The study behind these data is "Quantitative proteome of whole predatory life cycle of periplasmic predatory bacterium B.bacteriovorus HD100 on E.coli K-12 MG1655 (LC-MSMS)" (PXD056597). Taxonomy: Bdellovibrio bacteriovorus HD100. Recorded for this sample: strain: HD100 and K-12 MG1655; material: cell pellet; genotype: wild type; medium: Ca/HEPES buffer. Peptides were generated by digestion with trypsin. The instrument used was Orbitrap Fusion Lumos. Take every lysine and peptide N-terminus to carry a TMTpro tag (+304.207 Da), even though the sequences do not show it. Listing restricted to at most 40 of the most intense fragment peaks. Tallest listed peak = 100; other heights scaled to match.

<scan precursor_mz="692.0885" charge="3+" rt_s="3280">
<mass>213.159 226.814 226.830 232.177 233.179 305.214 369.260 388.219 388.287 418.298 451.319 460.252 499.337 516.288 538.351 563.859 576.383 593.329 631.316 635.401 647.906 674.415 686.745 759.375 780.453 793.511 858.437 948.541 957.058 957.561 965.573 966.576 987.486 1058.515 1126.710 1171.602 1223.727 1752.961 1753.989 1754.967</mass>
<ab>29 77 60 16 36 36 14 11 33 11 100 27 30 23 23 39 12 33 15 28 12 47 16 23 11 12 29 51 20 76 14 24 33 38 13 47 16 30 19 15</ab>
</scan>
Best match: KFIEPASQNK (prob. 98%)
Monoisotopic mass: 2073.2404 Da
Precursor error: +1.6 ppm
Matched intensity: 25%
Bonds covered: 5 of 9
Organism: Bdellovibrio bacteriovorus
Matched peaks:
ion	m/z
y1	451.319
y6	948.541
b4++	563.859
tag ion	305.214
b3++	499.337
b1++	369.260
b4	1126.710
b6++	647.906
y4	780.453